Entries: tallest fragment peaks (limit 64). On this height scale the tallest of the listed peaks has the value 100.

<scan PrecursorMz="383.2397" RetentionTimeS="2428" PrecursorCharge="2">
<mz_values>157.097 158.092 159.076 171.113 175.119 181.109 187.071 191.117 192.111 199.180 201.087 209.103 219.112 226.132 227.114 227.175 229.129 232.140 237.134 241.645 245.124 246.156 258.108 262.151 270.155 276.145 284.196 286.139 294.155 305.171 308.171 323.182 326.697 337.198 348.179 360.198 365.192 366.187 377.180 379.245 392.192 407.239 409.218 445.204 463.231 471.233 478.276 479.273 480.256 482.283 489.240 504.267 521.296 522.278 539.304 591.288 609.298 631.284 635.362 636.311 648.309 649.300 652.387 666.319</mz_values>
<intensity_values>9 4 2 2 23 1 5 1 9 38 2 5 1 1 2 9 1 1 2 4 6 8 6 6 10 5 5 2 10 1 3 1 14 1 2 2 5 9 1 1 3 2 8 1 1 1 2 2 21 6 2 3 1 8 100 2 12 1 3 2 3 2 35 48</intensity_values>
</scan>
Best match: ILGVHAR
Certainty: high
Other possibilities: -
Modifications: none
Formula: C34H60N12O8
Matched intensity: 63%
Cleavages seen: 5 of 6
Source protein: ATP-dependent zinc metalloprotease FtsH (ftsH, Q5LNU8)
Protein positions: 334-340
Species: Ruegeria pomeroyi
Precursor neutral mass: 764.465 Da
Stretches of unproven order: V4-H5
Annotation: 539.304 y5 | 199.180 a2 | 652.387 y6 | 175.119 y1 | 326.697 y6^2 | 270.155 y5^2 | 294.155 internal-GVH | 366.187 y3-NH3 | 227.175 b2 | 246.156 y2 | 522.278 y5-NH3 | 482.283 y4 | 209.103 internal-HA | 284.196 b3 | 365.192 internal-GVHA | 158.092 y1-NH3 | 241.645 y4^2 | 635.362 y6-NH3 | 308.171 internal-VHA | 237.134 internal-VH | 407.239 internal-LGVH | 171.113 internal-LG | 229.129 y2-NH3 | 181.109 internal-HA-CO
Another precursor seems to contribute: VGEAFSR (2+, m/z 383.20): 157.097 b2 | 262.151 y2 | 286.139 b3 | 409.218 y3 | 480.256 y4 | 609.298 y5 | 666.319 y6

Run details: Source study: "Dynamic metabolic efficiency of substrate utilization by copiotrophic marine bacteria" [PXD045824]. Species in the dataset: Alteromonas macleodii and Ruegeria pomeroyi DSS-3. Recorded for this sample: strain: DSS-3; material: cells; medium: acetate. Digestion protease: trypsin. Spectrometer: Orbitrap Fusion.